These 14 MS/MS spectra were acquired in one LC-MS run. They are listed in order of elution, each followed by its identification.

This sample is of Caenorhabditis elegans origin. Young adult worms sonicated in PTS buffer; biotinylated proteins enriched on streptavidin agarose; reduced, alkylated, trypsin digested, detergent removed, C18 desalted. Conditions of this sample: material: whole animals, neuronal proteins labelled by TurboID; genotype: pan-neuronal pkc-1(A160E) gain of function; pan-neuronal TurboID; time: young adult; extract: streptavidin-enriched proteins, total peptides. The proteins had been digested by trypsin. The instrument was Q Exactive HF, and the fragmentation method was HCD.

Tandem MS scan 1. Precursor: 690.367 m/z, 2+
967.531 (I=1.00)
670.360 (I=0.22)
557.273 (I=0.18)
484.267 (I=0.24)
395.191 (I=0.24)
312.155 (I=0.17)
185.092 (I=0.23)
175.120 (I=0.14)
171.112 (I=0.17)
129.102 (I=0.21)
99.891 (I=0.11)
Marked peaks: 175.12 (y1) | 312.16 (b3) | 395.19 (b4-H2O) | 484.27 (y9 2+) | 557.27 (y5) | 670.36 (y6) | 967.53 (y9)
Potential peptides: {"(pyro)-QVTTPTVLHTGSR": "90%"}
Chemical formula: C59H98N18O20; Monoisotopic mass: 1378.7205 Da; Share of listed intensity explained: 75%; Bond coverage: 5 of 12

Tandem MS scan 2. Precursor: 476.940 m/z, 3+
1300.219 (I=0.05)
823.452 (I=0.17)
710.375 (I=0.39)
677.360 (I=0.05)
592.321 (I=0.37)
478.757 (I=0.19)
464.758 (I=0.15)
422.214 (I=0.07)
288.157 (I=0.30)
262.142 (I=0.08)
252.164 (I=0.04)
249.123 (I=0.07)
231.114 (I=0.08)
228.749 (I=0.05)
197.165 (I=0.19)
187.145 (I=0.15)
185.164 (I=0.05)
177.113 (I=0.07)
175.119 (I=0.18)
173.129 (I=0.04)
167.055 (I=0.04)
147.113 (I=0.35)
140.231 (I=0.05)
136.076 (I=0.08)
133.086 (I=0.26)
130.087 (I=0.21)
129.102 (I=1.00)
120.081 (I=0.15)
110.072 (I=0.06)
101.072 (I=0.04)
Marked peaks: 120.08 (imm F) | 129.10 (y1-H2O) | 130.09 (y1-NH3) | 147.11 (y1) | 288.16 (b4 2+) | 422.21 (b7 2+) | 478.76 (b8 2+) | 592.32 (b10 2+)
Potential peptides: {"RRFDGPNIINVK": "90%"}
Chemical formula: C63H105N21O17; Monoisotopic mass: 1427.7997 Da; Share of listed intensity explained: 53%; Bond coverage: 5 of 11

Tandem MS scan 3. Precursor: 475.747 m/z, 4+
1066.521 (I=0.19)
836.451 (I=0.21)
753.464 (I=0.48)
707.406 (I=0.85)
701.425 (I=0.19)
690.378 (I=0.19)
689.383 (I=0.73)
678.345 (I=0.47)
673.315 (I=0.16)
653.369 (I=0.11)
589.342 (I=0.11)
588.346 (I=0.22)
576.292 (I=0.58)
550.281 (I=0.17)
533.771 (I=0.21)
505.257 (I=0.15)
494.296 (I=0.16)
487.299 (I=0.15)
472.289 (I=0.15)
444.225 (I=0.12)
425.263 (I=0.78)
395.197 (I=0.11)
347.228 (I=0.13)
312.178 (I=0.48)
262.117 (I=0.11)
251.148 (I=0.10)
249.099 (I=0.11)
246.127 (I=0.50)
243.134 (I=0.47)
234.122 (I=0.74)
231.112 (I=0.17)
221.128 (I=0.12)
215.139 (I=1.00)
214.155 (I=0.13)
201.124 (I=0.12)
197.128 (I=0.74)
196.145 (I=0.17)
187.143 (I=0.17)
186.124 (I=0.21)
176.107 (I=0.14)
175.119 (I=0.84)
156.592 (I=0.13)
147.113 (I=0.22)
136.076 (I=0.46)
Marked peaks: 156.59 (y2 2+) | 175.12 (y1) | 214.16 (a2) | 312.18 (y2) | 425.26 (y3) | 533.77 (y9 2+) | 653.37 (y5) | 673.32 (b12-NH3 2+) | 1066.52 (y9)
Potential peptides: {"QLLNVEHPNSDDILHR": "90%"}
Chemical formula: C81H130N26O27; Monoisotopic mass: 1898.9599 Da; Share of listed intensity explained: 22%; Bond coverage: 5 of 15
Likely co-fragmented peptide: LENVFTVK (2+, m/z 475.27): 147.11 (y1) | 243.13 (b2) | 347.23 (y3) | 494.30 (y4) | 707.41 (y6) | 836.45 (y7)

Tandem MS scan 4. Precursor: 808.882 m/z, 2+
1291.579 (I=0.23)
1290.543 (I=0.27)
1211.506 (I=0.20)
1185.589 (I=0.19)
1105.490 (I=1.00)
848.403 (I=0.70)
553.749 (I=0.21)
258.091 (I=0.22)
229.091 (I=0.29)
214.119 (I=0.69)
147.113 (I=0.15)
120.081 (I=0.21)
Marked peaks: 147.11 (y1) | 214.12 (b3) | 258.09 (internal PC(cam)) | 848.40 (y7) | 1105.49 (y9)
Potential peptides: {"GGVIGGAPC(cam)PMALC(cam)EK": "90%"}
Chemical formula: C67H113N19O21S3; Monoisotopic mass: 1615.7521 Da; Share of listed intensity explained: 63%; Bond coverage: 4 of 15

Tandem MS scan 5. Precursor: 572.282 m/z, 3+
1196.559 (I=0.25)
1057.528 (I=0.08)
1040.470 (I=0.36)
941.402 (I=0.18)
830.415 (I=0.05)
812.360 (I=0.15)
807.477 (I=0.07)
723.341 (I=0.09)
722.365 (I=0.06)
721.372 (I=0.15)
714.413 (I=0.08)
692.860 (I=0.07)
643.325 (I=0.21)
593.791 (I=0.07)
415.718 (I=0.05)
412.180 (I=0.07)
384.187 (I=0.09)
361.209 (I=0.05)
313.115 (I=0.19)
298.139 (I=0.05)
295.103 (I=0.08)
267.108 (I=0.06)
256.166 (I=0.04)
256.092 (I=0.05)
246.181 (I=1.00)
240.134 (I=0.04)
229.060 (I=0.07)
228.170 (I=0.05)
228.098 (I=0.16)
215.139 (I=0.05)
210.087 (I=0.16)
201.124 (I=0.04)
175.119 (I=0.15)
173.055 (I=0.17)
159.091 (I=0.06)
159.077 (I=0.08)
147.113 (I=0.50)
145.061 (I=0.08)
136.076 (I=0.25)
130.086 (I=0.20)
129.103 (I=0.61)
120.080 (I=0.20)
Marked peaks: 120.08 (imm F) | 129.10 (y1-H2O) | 130.09 (y1-NH3) | 136.08 (imm Y) | 145.06 (a2) | 147.11 (y1) | 159.08 (internal GT) | 173.06 (b2) | 228.17 (y2-H2O) | 246.18 (y2) | 256.09 (b3-H2O) | 256.17 (internal GVV) | 313.12 (b4-H2O) | 361.21 (y3) | 412.18 (b5-H2O) | 593.79 (y9 2+) | 643.33 (y10 2+) | 692.86 (y11 2+) | 721.37 (y12 2+) | 1057.53 (y8)
Potential peptides: {"DGTGVVEFTRYEDVK": "99%"}
Chemical formula: C75H115N19O27; Monoisotopic mass: 1713.8210 Da; Share of listed intensity explained: 64%; Bond coverage: 9 of 14

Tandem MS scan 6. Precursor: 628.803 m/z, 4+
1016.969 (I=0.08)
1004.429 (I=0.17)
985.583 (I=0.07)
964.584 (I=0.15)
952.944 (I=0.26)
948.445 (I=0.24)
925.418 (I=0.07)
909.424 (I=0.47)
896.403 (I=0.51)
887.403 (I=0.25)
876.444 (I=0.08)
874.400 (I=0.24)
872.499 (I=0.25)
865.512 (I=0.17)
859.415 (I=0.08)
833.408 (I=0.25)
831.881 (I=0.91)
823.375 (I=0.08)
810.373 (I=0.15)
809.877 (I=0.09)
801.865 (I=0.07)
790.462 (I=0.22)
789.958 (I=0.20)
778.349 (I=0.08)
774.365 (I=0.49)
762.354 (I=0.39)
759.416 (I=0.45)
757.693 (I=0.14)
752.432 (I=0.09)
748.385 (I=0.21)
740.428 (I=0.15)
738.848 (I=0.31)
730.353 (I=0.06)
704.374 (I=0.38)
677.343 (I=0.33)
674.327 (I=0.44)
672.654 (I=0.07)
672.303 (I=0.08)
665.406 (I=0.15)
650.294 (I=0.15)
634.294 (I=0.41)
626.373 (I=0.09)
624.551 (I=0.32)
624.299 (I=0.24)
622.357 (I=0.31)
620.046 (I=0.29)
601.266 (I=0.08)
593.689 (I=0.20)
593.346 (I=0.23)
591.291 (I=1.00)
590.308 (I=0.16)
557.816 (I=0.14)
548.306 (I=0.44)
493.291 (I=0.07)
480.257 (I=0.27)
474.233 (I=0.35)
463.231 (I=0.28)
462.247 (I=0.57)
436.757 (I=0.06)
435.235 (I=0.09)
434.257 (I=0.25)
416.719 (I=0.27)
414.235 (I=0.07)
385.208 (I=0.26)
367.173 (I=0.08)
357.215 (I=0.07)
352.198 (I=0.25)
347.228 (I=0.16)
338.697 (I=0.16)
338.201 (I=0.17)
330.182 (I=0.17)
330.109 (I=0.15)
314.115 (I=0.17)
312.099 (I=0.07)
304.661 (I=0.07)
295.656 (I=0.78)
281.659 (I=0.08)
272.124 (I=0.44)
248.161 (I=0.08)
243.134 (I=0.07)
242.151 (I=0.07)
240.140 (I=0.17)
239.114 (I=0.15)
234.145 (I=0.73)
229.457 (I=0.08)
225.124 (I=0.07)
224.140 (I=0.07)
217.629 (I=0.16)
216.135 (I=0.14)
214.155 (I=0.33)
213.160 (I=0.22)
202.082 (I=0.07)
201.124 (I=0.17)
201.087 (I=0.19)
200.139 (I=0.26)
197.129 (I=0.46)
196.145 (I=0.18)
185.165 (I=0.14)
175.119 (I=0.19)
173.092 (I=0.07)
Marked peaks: 173.09 (internal AE-CO) | 201.09 (internal AE) | 201.12 (internal SL) | 202.08 (internal NS) | 214.16 (a2) | 216.14 (y2-H2O) | 224.14 (b2-H2O) | 225.12 (b2-NH3) | 234.15 (y2) | 239.11 (internal TH) | 242.15 (b2) | 243.13 (internal LE) | 295.66 (b5-H2O 2+) | 304.66 (b5 2+) | 347.23 (y3) | 352.20 (b6-H2O 2+) | 367.17 (internal THQ) | 416.72 (b7-H2O 2+) | 434.26 (y4) | 462.25 (b4-H2O) | 463.23 (b4-NH3) | 474.23 (b8-H2O 2+) | 480.26 (b4) | 548.31 (y5) | 590.31 (b5-H2O) | 591.29 (b5-NH3) | 624.30 (precursor-H2O 4+) | 624.55 (precursor-NH3 4+) | 674.33 (y12 2+) | 677.34 (y6) | 704.37 (b6-NH3) | 738.85 (y13 2+) | 748.39 (y7) | 757.69 (y20 3+) | 774.37 (y14 2+) | 809.88 (b14-H2O 2+) | 810.37 (b14-NH3 2+) | 823.38 (y15-NH3 2+) | 831.88 (y15 2+) | 833.41 (b7-NH3) | 859.42 (y8-NH3) | 874.40 (b15-NH3 2+) | 876.44 (y8) | 887.40 (y16-H2O 2+) | 896.40 (y16 2+) | 909.42 (b16-H2O 2+) | 948.45 (b8-NH3) | 952.94 (y17 2+) | 1016.97 (y18 2+)
Potential peptides: {"QLTHQLEDAEERADQAENSLSK": "99%"}
Chemical formula: C102H166N32O42; Monoisotopic mass: 2511.1837 Da; Share of listed intensity explained: 61%; Bond coverage: 15 of 21

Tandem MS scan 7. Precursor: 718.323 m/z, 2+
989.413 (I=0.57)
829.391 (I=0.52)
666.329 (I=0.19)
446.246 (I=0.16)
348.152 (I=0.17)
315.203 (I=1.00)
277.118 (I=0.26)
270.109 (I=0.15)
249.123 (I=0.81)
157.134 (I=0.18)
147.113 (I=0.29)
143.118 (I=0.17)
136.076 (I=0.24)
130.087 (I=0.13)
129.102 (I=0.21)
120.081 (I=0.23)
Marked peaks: 120.08 (imm F) | 129.10 (y1-H2O) | 130.09 (y1-NH3) | 136.08 (imm Y) | 147.11 (y1) | 249.12 (a2) | 277.12 (b2) | 315.20 (y3) | 348.15 (b3) | 446.25 (y4) | 666.33 (y6) | 829.39 (y7) | 989.41 (y8)
Potential peptides: {"EFAVC(cam)YGYMPAK": "99%"}
Chemical formula: C66H94N14O18S2; Monoisotopic mass: 1434.6312 Da; Share of listed intensity explained: 90%; Bond coverage: 8 of 11

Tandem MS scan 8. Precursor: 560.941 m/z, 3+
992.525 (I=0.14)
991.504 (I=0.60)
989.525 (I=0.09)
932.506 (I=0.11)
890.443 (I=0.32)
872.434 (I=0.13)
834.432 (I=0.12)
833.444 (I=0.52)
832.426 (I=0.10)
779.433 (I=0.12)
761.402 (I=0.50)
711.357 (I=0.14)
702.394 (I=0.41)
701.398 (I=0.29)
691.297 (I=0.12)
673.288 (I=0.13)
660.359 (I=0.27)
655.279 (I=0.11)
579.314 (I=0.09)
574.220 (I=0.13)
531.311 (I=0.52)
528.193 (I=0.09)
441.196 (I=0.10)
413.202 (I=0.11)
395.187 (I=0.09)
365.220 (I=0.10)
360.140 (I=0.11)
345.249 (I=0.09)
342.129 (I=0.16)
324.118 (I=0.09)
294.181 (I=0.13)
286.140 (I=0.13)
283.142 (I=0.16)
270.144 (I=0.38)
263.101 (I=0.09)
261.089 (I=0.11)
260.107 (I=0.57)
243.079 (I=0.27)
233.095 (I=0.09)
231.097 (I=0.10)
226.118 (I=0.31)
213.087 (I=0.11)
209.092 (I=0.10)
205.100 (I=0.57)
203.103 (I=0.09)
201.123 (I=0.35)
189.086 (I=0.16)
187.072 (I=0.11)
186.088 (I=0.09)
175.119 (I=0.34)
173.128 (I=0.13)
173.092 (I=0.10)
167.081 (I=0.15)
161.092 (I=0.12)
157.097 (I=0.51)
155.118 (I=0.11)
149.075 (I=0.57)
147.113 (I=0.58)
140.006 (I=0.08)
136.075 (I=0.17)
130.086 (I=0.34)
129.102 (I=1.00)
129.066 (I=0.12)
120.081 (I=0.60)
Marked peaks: 120.08 (imm F) | 129.10 (y1-H2O) | 130.09 (y1-NH3) | 147.11 (y1) | 243.08 (b2-NH3) | 260.11 (b2) | 286.14 (internal VDA) | 294.18 (y2) | 365.22 (y3) | 413.20 (internal PDSL) | 579.31 (y5) | 673.29 (b6-NH3) | 711.36 (y13 2+) | 779.43 (y7) | 991.50 (y9)
Potential peptides: {"MQMGNKPDSLVDAFK": "98%"}
Chemical formula: C72H117N19O23S2; Monoisotopic mass: 1679.8011 Da; Share of listed intensity explained: 33%; Bond coverage: 7 of 14
Likely co-fragmented peptide: TMEETVVETEGEVVK (3+, m/z 560.61): 233.10 (b2) | 345.25 (y3) | 531.31 (y5) | 660.36 (y6) | 691.30 (b6) | 761.40 (y7) | 890.44 (y8)

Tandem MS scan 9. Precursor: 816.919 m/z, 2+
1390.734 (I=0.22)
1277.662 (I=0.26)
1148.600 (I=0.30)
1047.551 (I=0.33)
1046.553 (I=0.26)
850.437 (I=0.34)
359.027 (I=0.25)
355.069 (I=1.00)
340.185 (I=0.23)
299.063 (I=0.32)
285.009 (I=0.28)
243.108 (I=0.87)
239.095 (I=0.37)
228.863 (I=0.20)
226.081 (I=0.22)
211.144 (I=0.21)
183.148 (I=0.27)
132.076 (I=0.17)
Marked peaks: 226.08 (b2-NH3) | 243.11 (b2) | 850.44 (y7) | 1148.60 (y10) | 1277.66 (y11) | 1390.73 (y12)
Potential peptides: {"NQLEGQINLYDAVR": "90%"}
Chemical formula: C70H113N21O24; Monoisotopic mass: 1631.8267 Da; Share of listed intensity explained: 36%; Bond coverage: 4 of 13

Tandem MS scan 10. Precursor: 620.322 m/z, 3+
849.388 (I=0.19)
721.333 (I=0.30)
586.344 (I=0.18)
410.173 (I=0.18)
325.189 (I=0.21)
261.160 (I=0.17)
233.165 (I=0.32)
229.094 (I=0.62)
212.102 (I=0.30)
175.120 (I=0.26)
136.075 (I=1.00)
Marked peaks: 175.12 (y1) | 233.17 (a2) | 261.16 (b2) | 325.19 (internal PNL) | 721.33 (y6) | 849.39 (y7)
Potential peptides: {"LFPNLPSQIQC(cam)SEAVR": "90%"}
Chemical formula: C81H131N23O25S; Monoisotopic mass: 1857.9407 Da; Share of listed intensity explained: 39%; Bond coverage: 4 of 15

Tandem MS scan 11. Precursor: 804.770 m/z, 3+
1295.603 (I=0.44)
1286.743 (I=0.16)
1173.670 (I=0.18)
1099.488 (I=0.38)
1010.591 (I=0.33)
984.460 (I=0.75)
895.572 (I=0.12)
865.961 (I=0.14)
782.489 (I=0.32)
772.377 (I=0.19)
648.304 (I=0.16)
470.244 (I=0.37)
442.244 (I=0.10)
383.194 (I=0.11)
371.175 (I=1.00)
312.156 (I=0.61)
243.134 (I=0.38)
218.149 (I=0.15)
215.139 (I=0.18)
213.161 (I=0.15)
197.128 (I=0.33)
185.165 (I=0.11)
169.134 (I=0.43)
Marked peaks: 218.15 (y2) | 371.18 (b3) | 470.24 (b4) | 782.49 (y7) | 865.96 (y15 2+) | 895.57 (y8) | 1010.59 (y9) | 1173.67 (y10) | 1286.74 (y11)
Potential peptides: {"C(cam)PLVIVNSNELYDLPRPTLAK": "90%"}
Chemical formula: C108H178N28O32S; Monoisotopic mass: 2411.2883 Da; Share of listed intensity explained: 39%; Bond coverage: 9 of 20
Likely co-fragmented peptide: ELAPVDPDWFYTR (2+, m/z 804.89): 243.13 (b2) | 772.38 (y5) | 984.46 (y7) | 1099.49 (y8) | 1295.60 (y10)

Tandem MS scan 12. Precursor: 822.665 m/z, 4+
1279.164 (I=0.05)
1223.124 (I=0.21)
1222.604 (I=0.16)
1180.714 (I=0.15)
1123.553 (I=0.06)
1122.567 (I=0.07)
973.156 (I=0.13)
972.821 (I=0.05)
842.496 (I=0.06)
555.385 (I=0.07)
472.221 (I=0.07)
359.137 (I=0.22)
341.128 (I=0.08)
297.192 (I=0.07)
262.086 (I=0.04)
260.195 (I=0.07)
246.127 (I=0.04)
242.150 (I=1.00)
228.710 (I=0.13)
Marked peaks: 242.15 (b3) | 260.20 (y2) | 262.09 (internal TC(cam)) | 341.13 (internal PTC(cam)-H2O) | 359.14 (internal PTC(cam)) | 472.22 (internal PTC(cam)I) | 555.39 (y5) | 842.50 (y8) | 1122.57 (y19 2+) | 1180.71 (y11) | 1222.60 (y21 2+) | 1279.16 (y22 2+)
Potential peptides: {"GIAMPTC(cam)ISIDNC(cam)IC(cam)HYTPLKSEAPVVLK": "90%"}
Chemical formula: C143H235N37O43S4; Monoisotopic mass: 3286.6222 Da; Share of listed intensity explained: 75%; Bond coverage: 8 of 28

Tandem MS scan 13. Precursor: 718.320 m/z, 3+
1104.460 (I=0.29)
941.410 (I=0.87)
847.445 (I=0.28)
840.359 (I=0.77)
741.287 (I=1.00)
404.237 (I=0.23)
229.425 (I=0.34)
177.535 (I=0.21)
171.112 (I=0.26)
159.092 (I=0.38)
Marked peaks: 159.09 (imm W) | 171.11 (b2) | 741.29 (y6) | 840.36 (y7) | 941.41 (y8) | 1104.46 (y9)
Potential peptides: {"AVFDWSTELYTVDC(cam)STMK": "90%"}
Chemical formula: C95H141N21O32S2; Monoisotopic mass: 2151.9493 Da; Share of listed intensity explained: 77%; Bond coverage: 5 of 17

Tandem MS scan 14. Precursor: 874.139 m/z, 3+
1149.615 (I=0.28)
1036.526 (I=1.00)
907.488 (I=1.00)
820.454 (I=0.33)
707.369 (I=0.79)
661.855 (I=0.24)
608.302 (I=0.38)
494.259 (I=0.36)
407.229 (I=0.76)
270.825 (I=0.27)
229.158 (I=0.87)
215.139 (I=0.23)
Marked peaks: 215.14 (internal TI) | 407.23 (y3) | 494.26 (y4) | 608.30 (y5) | 707.37 (y6) | 820.45 (y7) | 907.49 (y8) | 1036.53 (y9) | 1149.62 (y10)
Potential peptides: {"IGTIQDNIISTTTLLESIVNSPYK": "90%"}
Chemical formula: C116H194N28O40; Monoisotopic mass: 2619.4007 Da; Share of listed intensity explained: 79%; Bond coverage: 8 of 23